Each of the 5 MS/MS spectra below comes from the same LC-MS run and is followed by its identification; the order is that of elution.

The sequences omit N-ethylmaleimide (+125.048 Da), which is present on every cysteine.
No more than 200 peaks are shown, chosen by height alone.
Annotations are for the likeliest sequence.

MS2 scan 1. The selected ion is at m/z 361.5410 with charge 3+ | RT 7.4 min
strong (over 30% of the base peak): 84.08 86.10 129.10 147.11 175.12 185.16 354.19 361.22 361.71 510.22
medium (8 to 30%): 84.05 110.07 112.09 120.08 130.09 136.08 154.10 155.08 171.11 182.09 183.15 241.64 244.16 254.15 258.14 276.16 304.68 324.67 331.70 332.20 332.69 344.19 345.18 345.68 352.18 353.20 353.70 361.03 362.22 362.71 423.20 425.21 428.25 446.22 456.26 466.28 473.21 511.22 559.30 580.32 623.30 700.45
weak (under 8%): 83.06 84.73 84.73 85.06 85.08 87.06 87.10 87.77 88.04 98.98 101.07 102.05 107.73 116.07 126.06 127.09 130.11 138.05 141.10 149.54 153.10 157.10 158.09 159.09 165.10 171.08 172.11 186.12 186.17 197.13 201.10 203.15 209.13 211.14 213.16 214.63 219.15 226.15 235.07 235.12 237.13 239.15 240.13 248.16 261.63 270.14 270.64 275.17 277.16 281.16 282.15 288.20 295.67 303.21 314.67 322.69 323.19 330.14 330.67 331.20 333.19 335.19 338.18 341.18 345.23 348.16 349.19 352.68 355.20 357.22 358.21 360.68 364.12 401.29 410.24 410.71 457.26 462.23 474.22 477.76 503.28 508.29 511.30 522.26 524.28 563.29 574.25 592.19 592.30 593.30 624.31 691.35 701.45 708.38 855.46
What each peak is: imm Q-17 = 84.05 | imm K-17 = 84.08 | imm N = 87.06 | imm Q = 101.07 | imm R-17 = 112.09 | imm F = 120.08 | y1-18 = 129.10 | y1-17 = 130.09 | y1-18 isotope = 130.11 | imm Y = 136.08 | y1 = 147.11 | b2-17 = 211.14 | y4-17^2 = 282.15 | y2 = 303.21 | b3-18 = 357.22 | b3-17 = 358.21 | y3 = 466.28 | y7^2 = 477.76 | y4-17 = 563.29 | y4 = 580.32 | y5-17 = 691.35 | y5 = 708.38 | y6 = 855.46
ID: KVFQNYRK, 90%
Precursor mass error: -1.9 ppm | Measured neutral mass: 1081.601 Da | Order taken from the database: none

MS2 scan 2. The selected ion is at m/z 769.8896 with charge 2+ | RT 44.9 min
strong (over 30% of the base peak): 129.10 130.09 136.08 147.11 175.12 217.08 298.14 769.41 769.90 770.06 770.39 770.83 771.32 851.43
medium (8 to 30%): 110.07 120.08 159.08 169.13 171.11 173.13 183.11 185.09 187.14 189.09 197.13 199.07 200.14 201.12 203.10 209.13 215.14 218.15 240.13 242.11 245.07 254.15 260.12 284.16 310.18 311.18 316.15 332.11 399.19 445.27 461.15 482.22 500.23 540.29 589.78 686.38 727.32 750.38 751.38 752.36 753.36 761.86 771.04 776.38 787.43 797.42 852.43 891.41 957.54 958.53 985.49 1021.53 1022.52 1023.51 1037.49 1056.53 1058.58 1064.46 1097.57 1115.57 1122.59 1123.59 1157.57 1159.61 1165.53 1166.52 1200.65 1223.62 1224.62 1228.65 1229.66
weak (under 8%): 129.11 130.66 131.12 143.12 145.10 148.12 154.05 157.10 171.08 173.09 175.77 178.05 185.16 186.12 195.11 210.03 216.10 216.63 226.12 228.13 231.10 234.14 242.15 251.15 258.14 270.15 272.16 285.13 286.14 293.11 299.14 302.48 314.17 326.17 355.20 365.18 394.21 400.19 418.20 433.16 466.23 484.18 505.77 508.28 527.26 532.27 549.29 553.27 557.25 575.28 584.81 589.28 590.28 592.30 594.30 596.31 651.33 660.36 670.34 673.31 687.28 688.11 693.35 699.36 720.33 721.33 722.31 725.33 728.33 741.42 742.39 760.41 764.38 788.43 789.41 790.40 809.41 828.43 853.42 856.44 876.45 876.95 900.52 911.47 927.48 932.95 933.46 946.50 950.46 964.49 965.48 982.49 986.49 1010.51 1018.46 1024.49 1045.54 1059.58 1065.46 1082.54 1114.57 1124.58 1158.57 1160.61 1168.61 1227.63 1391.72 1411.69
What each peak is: y1-18 = 129.10 | y1-17 = 130.09 | y1 = 147.11 | y1 isotope = 148.12 | a2 = 189.09 | b2-18 = 199.07 | y2-18 = 200.14 | y2-17 = 201.12 | b2 = 217.08 | y2 = 218.15 | int TTG-18 = 242.11 | int TGL-18 = 254.15 | int TTG = 260.12 | int TGL = 272.16 | b3-18 = 298.14 | b3 = 316.15 | b4-18 = 399.19 | b4-18 isotope = 400.19 | y4 = 445.27 | b5-18 = 500.23 | y11-17^2 = 553.27 | b6-18 = 557.25 | y5-17 = 575.28 | y5 = 592.30 | b7-18 = 670.34 | y7-64 = 686.38 | y6 = 693.35 | y7 = 750.38 | y7 isotope = 751.38 | y8-64 = 787.43 | y8-64 isotope = 788.43 | y8 = 851.43 | y8 isotope = 852.43 | y9-64 = 900.52 | y9-18 = 946.50 | y10-64 = 957.54 | y10-64 isotope = 958.53 | y10 = 1021.53 | y10 isotope = 1022.52 | y11-64 = 1058.58 | y11-64 isotope = 1059.58 | y11 = 1122.59 | y11 isotope = 1123.59 | y12 = 1223.62 | y12 isotope = 1224.62
ID: DTVTTGLTGTM(ox)NLAK, 99%
Precursor mass error: -0.7 ppm | Measured neutral mass: 1537.765 Da | Order taken from the database: D1-T2, G6-L7, N12-L13

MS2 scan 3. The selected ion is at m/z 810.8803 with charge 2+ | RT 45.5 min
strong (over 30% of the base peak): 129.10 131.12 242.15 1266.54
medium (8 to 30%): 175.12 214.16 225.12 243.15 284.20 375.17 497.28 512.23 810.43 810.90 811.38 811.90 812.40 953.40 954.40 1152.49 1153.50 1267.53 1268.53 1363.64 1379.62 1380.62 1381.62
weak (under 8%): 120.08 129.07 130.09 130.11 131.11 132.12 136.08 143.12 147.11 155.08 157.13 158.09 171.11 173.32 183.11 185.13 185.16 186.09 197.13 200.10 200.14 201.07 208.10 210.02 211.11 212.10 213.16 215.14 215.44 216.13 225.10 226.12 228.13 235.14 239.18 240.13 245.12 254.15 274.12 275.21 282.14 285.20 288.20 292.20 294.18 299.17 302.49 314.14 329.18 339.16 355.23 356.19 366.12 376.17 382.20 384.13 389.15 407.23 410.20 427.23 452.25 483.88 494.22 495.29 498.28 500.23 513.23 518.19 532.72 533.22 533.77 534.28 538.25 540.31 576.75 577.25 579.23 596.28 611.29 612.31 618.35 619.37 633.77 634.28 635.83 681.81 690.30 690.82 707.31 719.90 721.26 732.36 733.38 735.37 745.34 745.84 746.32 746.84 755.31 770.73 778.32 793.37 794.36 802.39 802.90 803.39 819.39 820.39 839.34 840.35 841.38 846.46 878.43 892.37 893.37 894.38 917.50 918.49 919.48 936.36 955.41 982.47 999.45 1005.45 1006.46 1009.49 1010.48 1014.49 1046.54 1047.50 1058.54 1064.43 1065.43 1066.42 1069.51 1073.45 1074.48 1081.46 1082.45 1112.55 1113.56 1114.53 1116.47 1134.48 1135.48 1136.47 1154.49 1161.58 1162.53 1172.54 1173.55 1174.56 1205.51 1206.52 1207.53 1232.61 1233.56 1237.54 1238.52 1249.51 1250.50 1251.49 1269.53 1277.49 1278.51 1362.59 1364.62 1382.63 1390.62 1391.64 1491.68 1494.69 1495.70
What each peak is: y1-18 = 129.10 | y1-17 = 130.09 | y1-18 isotope = 130.11 | y1 = 147.11 | int NA-28 = 158.09 | int NA = 186.09 | int AQ = 200.10 | int IN-28 = 200.14 | a2 = 214.16 | b2-17 = 225.12 | b2-17 isotope = 226.12 | int IN = 228.13 | b2 = 242.15 | b2 isotope = 243.15 | int INA = 299.17 | int NAQ = 314.14 | b3 = 355.23 | int QIN = 356.19 | int HC = 366.12 | y2 = 375.17 | y2 isotope = 376.17 | int QINA = 427.23 | b4-17 = 452.25 | y3-18 = 494.22 | y3 = 512.23 | y3 isotope = 513.23 | y7-17^2 = 532.72 | y7-17^2 isotope = 533.22 | b5 = 540.31 | y8^2 = 576.75 | int NCVH = 579.23 | y4 = 611.29 | y9^2 = 633.77 | y10-17^2 = 681.81 | y10^2 = 690.30 | y5 = 839.34 | y6-17 = 936.36 | y6 = 953.40 | y6 isotope = 954.40 | y6 2nd isotope = 955.41 | y7-17 = 1064.43 | y7-17 isotope = 1065.43 | y7 = 1081.46 | y8 = 1152.49 | y8 isotope = 1153.50 | y9-17 = 1249.51 | y9-17 isotope = 1250.50 | y9 = 1266.54 | y9 isotope = 1267.53 | y9 2nd isotope = 1268.53 | y9 3rd isotope = 1269.53 | y10-17 = 1362.59 | y10 = 1379.62 | y10 isotope = 1380.62 | y10 2nd isotope = 1381.62 | y10 3rd isotope = 1382.63
ID: LQINAQNCVHCK, 90%
Precursor mass error: -5.4 ppm | Measured neutral mass: 1619.746 Da | Order taken from the database: L1-Q2

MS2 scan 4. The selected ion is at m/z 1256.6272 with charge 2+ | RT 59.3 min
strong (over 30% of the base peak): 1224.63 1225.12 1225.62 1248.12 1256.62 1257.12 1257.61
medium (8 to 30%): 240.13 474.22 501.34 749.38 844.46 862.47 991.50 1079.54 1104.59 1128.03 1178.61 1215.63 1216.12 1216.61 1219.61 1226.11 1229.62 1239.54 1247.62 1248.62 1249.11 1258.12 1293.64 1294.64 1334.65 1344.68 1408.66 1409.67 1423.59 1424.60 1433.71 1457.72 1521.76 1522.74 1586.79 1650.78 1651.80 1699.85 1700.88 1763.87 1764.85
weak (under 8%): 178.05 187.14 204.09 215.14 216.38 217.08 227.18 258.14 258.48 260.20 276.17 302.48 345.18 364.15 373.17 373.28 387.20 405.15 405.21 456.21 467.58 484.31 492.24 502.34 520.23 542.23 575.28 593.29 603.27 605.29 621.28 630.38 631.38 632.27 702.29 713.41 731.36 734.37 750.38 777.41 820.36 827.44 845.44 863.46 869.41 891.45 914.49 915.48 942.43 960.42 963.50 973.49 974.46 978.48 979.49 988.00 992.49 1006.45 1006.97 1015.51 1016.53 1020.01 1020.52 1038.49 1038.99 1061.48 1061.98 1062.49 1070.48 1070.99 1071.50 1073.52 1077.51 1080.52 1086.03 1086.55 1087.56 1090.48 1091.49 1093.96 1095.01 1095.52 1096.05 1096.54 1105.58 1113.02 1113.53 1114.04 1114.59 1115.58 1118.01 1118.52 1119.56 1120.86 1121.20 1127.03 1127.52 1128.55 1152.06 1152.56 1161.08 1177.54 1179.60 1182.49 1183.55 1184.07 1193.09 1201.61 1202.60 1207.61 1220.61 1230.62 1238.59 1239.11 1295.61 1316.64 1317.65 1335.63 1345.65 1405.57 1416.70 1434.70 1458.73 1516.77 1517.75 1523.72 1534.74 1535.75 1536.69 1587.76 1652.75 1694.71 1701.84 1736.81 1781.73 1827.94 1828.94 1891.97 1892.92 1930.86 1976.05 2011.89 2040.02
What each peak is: int SE = 217.08 | int II = 227.18 | b2-18 = 240.13 | b2 = 258.14 | y2 = 260.20 | int FK = 276.17 | b3 = 345.18 | int SEF = 364.15 | y3 = 373.28 | int EFK-18 = 387.20 | int EFK = 405.21 | b4-18 = 456.21 | b4 = 474.22 | y4-17 = 484.31 | int KSEF = 492.24 | y4 = 501.34 | b5-18 = 603.27 | b5 = 621.28 | y5 = 630.38 | y5 isotope = 631.38 | y6-64 = 713.41 | b6-18 = 731.36 | b6 = 749.38 | b6 isotope = 750.38 | y6 = 777.41 | b7-18 = 844.46 | b7-17 = 845.44 | b7 = 862.47 | y7 = 891.45 | y8-64 = 914.49 | b8-18 = 973.49 | y8 = 978.48 | y8 isotope = 979.49 | b8 = 991.50 | b17^2 = 1006.45 | y17^2 = 1020.01 | b18-18^2 = 1061.48 | b18-18^2 isotope = 1061.98 | y9-17 = 1062.49 | b18^2 = 1070.48 | b18^2 isotope = 1070.99 | b18^2 2nd isotope = 1071.50 | y9 = 1079.54 | y19-64^2 = 1096.05 | b9 = 1104.59 | b9 isotope = 1105.58 | b19-18^2 = 1118.01 | b19-18^2 isotope = 1118.52 | y19-17^2 = 1119.56 | b19^2 = 1127.03 | y19^2 = 1128.03 | y10 = 1178.61 | b20^2 = 1183.55 | b10-18 = 1201.61 | b10 = 1219.61 | b10 isotope = 1220.61 | precursor-64^2 = 1224.63 | precursor-64^2 isotope = 1225.12 | precursor-64^2 2nd isotope = 1225.62 | precursor-18^2 = 1247.62 | precursor-18^2 isotope = 1248.12 | precursor-18^2 2nd isotope = 1248.62 | precursor^2 = 1256.62 | precursor^2 isotope = 1257.12 | precursor^2 2nd isotope = 1257.61 | precursor^2 3rd isotope = 1258.12 | y11 = 1293.64 | y11 isotope = 1294.64 | b11-18 = 1316.64 | b11-18 isotope = 1317.65 | b11 = 1334.65 | y12 = 1408.66 | y12 isotope = 1409.67 | b12-17 = 1416.70 | b12 = 1433.71 | b13-18 = 1516.77 | b13-17 = 1517.75 | y13 = 1521.76 | b13 = 1534.74 | b13 isotope = 1535.75 | y14-64 = 1586.79 | y14 = 1650.78 | y14 isotope = 1651.80 | y15 = 1763.87 | y16 = 1891.97 | b17 = 2011.89
ID: EKSEFKLELDDVTSNM(ox)EQIIK, 99%
Precursor mass error: -0.6 ppm | Measured neutral mass: 2511.240 Da | Order taken from the database: E1-K2

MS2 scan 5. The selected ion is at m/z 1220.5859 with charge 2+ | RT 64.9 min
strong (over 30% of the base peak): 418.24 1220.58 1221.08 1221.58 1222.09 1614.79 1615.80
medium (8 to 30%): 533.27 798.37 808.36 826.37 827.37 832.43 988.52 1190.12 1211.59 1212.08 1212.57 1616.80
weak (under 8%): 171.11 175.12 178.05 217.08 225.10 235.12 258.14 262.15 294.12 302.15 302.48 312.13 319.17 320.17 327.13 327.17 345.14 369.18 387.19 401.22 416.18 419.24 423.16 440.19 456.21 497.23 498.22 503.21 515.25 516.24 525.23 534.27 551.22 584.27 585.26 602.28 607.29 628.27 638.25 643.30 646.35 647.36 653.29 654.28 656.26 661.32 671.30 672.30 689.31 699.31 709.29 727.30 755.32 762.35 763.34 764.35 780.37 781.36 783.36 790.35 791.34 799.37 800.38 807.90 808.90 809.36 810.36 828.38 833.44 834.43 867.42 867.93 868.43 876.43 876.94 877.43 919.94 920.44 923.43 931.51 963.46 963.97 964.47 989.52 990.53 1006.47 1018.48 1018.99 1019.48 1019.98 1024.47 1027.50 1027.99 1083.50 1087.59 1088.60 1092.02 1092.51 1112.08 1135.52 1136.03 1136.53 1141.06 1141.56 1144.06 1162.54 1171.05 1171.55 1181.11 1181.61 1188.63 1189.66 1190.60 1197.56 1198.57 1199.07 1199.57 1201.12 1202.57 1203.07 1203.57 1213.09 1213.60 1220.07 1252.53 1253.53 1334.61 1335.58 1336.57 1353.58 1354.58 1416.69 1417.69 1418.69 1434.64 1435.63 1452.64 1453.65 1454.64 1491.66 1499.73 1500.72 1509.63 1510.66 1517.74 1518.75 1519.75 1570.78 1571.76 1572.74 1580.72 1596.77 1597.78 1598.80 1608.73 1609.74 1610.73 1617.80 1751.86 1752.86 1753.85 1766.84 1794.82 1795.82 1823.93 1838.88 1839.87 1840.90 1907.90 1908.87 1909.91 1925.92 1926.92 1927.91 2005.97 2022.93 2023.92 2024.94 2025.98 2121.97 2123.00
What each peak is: b2 = 171.11 | y1 = 175.12 | int SE = 217.08 | int SH = 225.10 | int HP = 235.12 | b3 = 258.14 | y2 = 262.15 | int SSH-18 = 294.12 | y3-17 = 302.15 | int SSH = 312.13 | y3 = 319.17 | y3 isotope = 320.17 | int SEQ-18 = 327.13 | int SEQ = 345.14 | b4-18 = 369.18 | b4 = 387.19 | y4-17 = 401.22 | int ASEQ = 416.18 | y4 = 418.24 | y4 isotope = 419.24 | int QSSH = 440.19 | b5-18 = 497.23 | b5-17 = 498.22 | b5 = 515.25 | b5 isotope = 516.24 | y5 = 533.27 | y5 isotope = 534.27 | b6-18 = 584.27 | b6 = 602.28 | y6 = 646.35 | y6 isotope = 647.36 | a7 = 661.32 | b7-18 = 671.30 | b7-18 isotope = 672.30 | b7 = 689.31 | a8 = 798.37 | a8 isotope = 799.37 | a8 2nd isotope = 800.38 | y14^2 = 807.90 | b8-18 = 808.36 | b8-18 isotope = 809.36 | b8-18 2nd isotope = 810.36 | b8 = 826.37 | b8 isotope = 827.37 | b8 2nd isotope = 828.38 | y7 = 832.43 | y7 isotope = 833.44 | y15-18^2 = 867.42 | y15-18^2 isotope = 867.93 | y15-18^2 2nd isotope = 868.43 | y15^2 = 876.43 | y15^2 isotope = 876.94 | y16^2 = 919.94 | y16^2 isotope = 920.44 | b9 = 923.43 | y8 = 931.51 | y17^2 = 963.46 | y17^2 isotope = 963.97 | y17^2 2nd isotope = 964.47 | y9 = 988.52 | y9 isotope = 989.52 | y9 2nd isotope = 990.53 | b10-18 = 1006.47 | y18-18^2 = 1018.48 | y18-17^2 = 1018.99 | b10 = 1024.47 | y18^2 = 1027.50 | y18^2 isotope = 1027.99 | y19-17^2 = 1083.50 | y10 = 1087.59 | y10 isotope = 1088.60 | y19^2 = 1092.02 | y20^2 = 1135.52 | y20^2 isotope = 1136.03 | y20^2 2nd isotope = 1136.53 | y21-17^2 = 1162.54 | y21^2 = 1171.05 | y21^2 isotope = 1171.55 | y11 = 1188.63 | precursor-18^2 = 1211.59 | precursor^2 = 1220.58 | precursor^2 isotope = 1221.08 | precursor^2 2nd isotope = 1221.58 | precursor^2 3rd isotope = 1222.09 | b11 = 1252.53 | b11 isotope = 1253.53 | b12 = 1353.58 | y12 = 1416.69 | y12 isotope = 1417.69 | y12 2nd isotope = 1418.69 | b13-18 = 1434.64 | b13-18 isotope = 1435.63 | b13 = 1452.64 | b13 isotope = 1453.65 | b14-18 = 1491.66 | y13-18 = 1499.73 | y13 = 1517.74 | y13 isotope = 1518.75 | y13 2nd isotope = 1519.75 | y14-18 = 1596.77 | y14-18 isotope = 1597.78 | b15 = 1608.73 | b15 isotope = 1609.74 | b15 2nd isotope = 1610.73 | y14 = 1614.79 | y14 isotope = 1615.80 | y14 2nd isotope = 1616.80 | y14 3rd isotope = 1617.80 | y15 = 1751.86 | y15 isotope = 1752.86 | y15 2nd isotope = 1753.85 | b16 = 1794.82 | b16 isotope = 1795.82 | y16 = 1838.88 | y16 isotope = 1839.87 | b17 = 1907.90 | y17-17 = 1908.87 | y17 = 1925.92 | y17 isotope = 1926.92 | y17 2nd isotope = 1927.91 | b18 = 2022.93 | b18 isotope = 2023.92 | b18 2nd isotope = 2024.94 | b19 = 2121.97
ID: VASEQSSHPTCTVGVWIDVGSR, 99%
Precursor mass error: +3.4 ppm | Measured neutral mass: 2439.157 Da | Order taken from the database: none

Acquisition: Species of origin: Rattus norvegicus. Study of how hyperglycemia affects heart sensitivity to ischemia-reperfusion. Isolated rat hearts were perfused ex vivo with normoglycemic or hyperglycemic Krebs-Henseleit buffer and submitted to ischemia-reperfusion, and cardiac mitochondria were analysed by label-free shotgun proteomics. Conditions of this sample: material: cardiac mitochondria; treatment: ex vivo ischemia-reperfusion; medium: hyperglycemic Krebs-Henseleit buffer. Protease: trypsin. Data were collected on Q Exactive HF.